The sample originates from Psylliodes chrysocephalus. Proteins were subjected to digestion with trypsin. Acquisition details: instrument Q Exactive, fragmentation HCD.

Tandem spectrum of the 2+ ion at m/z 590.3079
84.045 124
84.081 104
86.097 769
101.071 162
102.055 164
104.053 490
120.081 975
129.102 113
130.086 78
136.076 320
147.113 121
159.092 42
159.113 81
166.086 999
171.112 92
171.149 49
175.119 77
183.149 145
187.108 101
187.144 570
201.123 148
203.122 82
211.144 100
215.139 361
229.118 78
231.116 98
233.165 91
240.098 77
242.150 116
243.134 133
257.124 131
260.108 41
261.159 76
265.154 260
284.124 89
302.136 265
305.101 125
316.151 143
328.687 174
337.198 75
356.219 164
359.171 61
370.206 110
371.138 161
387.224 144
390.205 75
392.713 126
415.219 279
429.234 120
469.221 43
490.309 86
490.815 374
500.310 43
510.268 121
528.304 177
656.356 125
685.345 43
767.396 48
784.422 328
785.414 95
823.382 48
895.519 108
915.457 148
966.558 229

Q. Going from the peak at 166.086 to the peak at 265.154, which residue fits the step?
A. For a gap of 99.068, the match is valine (V), with residue mass 99.068.

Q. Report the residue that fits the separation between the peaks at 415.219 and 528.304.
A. The difference is 113.085, which corresponds to leucine or isoleucine (L/I), residue mass 113.084.

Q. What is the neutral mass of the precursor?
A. 1178.601 Da. Working: subtract the proton mass 1.00728 from the m/z, then multiply by 2.

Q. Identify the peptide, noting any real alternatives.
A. VSDIIQQMVF
Certainty: confident

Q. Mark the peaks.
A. Imm-Q-NH3 = 84.045; Imm-L/I = 86.097; Imm-Q = 101.071; Imm-M = 104.053; Imm-F = 120.081; a(2) = 159.113; y(1) = 166.086; b(2) = 187.108; internal-DI-CO = 201.123; internal-MV-CO = 203.122; internal-DI = 229.118; internal-MV = 231.116; internal-IQ = 242.150; internal-QQ = 257.124; internal-QM = 260.108; y(2) = 265.154; b(3)-H2O = 284.124; b(3) = 302.136; internal-SDI = 316.151; internal-IQQ = 370.206; a(4) = 387.224; b(4) = 415.219; internal-SDII = 429.234; a(5) = 500.310; b(5) = 528.304; b(6) = 656.356; b(7)-NH3 = 767.396; b(7) = 784.422; b(8) = 915.457

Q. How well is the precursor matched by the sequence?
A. Computed m/z 590.3075, giving +0.6 ppm error.

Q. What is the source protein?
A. Serpin domain-containing protein (PSYICH_LOCUS15427, A0A9P0GN55), residues 393 to 402.

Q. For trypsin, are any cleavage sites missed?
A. None.